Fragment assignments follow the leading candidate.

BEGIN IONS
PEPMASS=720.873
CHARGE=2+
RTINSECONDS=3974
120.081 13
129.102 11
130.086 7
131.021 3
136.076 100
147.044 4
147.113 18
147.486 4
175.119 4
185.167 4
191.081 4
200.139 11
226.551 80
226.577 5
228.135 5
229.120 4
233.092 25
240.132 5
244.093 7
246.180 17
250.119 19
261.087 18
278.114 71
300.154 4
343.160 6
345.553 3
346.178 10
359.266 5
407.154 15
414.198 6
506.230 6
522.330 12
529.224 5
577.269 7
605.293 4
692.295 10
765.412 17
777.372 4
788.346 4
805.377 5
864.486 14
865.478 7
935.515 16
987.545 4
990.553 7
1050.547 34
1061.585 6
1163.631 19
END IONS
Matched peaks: immonium Y = 136.076, b(2) = 278.114, y(9) = 1050.547, y(10) = 1163.631, a(2) = 250.119, b(2)-NH3 = 261.087, y(1) = 147.113, y(6) = 765.412, y(2) = 246.180, y(8) = 935.515, int NEY = 407.154, y(7) = 864.486, y(4) = 522.330, y(1)-H2O = 129.102, int NI-CO = 200.139, int NE = 244.093, b(5) = 577.269, y(1)-NH3 = 130.086, int NID = 343.160, int NIDA = 414.198, b(4) = 506.230, y(3) = 359.266, int NI = 228.135, int IDA = 300.154, int ID = 229.120
Ranking:
1. YNIDAVNEYIVK - 99%
Elemental formula: C66H101N15O21
Theoretical neutral mass: 1439.7296 Da
Intensity explained: 67%
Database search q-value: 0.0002
Order taken from the database: Y1-N2, N7-E8

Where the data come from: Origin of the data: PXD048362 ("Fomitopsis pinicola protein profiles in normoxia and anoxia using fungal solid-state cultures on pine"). Source organism: Fomitopsis pinicola. The sample was digested using trypsin. Run on Orbitrap Exploris 480.